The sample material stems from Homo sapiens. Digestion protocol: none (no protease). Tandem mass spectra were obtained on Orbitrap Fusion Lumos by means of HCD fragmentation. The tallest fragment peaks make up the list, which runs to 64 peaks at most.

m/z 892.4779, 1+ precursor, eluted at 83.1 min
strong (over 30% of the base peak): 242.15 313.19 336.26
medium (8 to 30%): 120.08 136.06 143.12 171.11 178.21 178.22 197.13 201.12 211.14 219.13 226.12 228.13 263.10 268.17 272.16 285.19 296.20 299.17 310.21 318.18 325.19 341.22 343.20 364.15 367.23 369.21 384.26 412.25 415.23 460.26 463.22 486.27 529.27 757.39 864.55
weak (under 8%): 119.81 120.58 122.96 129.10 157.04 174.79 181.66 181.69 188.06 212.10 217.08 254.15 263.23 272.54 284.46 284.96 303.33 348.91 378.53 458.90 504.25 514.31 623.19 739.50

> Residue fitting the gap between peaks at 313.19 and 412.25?
The gap equals 99.06 and corresponds to valine (V), which has a residue mass of 99.07.

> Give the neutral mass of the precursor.
Taking the proton mass 1.00728 off the m/z and then multiplying by 1 gives 891.471 Da.

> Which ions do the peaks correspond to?
| m/z | ion |
|---|---|
| 219.13 | y2 |
| 171.11 | b2 |
| 242.15 | b3 |
| 313.19 | b4 |
| 412.25 | b5 |
| 201.12 | y2-H2O |
| 463.22 | y4-H2O |
| 757.39 | b8-H2O |
| 143.12 | a2 |
| 285.19 | a4 |
| 384.26 | a5 |
| 318.18 | internal AVF |
| 364.15 | internal FDT |
| 120.08 | Imm-F |

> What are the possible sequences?
GLAAVFDTV (almost certain, 98%)

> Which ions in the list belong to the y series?
y2.

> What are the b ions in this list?
b2, b3, b4 and b5.